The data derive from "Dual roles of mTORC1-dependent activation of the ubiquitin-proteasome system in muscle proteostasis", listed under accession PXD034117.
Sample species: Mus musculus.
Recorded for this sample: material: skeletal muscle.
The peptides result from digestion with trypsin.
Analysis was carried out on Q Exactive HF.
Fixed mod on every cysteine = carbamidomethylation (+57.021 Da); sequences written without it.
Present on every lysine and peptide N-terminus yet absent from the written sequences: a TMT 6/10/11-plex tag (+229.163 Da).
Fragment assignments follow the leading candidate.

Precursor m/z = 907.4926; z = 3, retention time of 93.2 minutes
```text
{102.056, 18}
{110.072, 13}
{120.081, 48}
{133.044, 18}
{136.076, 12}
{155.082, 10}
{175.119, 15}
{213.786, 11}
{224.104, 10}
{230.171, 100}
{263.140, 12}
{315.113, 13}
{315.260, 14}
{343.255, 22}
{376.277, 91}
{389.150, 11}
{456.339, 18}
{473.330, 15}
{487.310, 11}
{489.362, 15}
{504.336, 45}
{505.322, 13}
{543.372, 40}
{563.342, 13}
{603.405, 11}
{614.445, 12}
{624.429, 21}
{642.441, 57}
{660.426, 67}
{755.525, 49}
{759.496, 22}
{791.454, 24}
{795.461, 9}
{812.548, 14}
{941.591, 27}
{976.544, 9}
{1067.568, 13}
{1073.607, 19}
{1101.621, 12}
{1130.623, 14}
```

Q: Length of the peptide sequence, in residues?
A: 21 residues long.

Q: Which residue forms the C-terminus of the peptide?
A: K, that is, lysine.

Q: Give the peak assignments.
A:
ion	m/z
immonium E	102.056
immonium F	120.081
immonium C(cam)	133.044
int GP	155.082
whole tag	230.171
int PGC	315.113
a1	315.260
b1	343.255
y1	376.277
int CLD	389.150
b2	456.339
y2-NH3	487.310
y2	504.336
b3	543.372
y3	603.405
a4	614.445
b4-H2O	624.429
b4	642.441
y4	660.426
b5	755.525
y5	759.496
b6	812.548
b7	941.591
y7	976.544
y8	1073.607
b8	1101.621
y9	1130.623

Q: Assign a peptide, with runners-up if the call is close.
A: ILSVIGECLDNFGPGCVGVQK (prob. 99%)

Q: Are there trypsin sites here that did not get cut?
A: The peptide contains none.

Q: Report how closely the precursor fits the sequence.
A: A theoretical m/z of 907.4887 puts the error at +4.3 ppm.

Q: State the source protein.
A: Poly(A) RNA polymerase, mitochondrial (Mtpap, Q9D0D3), residues 287 to 307.